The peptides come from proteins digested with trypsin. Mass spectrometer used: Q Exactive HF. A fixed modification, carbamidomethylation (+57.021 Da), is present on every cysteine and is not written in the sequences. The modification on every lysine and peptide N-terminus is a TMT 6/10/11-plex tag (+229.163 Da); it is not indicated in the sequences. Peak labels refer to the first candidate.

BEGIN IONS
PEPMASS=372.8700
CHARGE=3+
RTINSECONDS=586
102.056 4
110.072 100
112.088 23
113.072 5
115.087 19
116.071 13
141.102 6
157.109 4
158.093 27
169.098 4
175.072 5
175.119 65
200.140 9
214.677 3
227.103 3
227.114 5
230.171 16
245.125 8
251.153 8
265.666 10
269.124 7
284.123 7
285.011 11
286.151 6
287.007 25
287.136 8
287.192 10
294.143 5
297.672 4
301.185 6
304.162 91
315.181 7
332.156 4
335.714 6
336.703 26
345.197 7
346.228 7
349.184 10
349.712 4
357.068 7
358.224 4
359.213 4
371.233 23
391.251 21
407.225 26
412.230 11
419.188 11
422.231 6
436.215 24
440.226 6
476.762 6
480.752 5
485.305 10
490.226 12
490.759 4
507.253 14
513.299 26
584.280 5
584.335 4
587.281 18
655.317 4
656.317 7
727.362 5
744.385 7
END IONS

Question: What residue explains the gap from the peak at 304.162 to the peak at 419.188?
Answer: Peak-to-peak difference 115.026; matches aspartate (D), residue mass 115.027.

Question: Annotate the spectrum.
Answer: 175.12 -> y1 +R, 304.16 -> y2 +E, 419.19 -> y3 +D, 490.23 -> y4 +A, 587.28 -> y5 +P, 294.14 -> y5(2+), 287.19 -> b1 +G, 265.67 -> b3(2+) +SR, 349.71 -> b5(2+) +PA, 407.23 -> b6(2+) +D, 157.11 -> y1-18, 158.09 -> y1-17, 286.15 -> y2-18, 287.14 -> y2-17, 513.30 -> b3-17, 346.23 -> a2, 284.12 -> PAD internal, 412.23 -> SRPA internal, 440.23 -> RPAD internal, 102.06 -> imm(E), 112.09 -> imm(R-17), 230.17 -> whole tag

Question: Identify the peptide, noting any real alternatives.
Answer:
* GSRPADER (secure, 99%)

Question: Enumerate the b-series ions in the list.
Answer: b1, b3, b5 and b6.

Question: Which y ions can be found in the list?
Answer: y1, y2, y3, y4 and y5.

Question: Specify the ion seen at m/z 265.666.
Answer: m/z 265.666 represents b3(2+), namely the first 3 residues (GSR), charge 2+.

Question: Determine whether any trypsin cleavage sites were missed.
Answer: None present.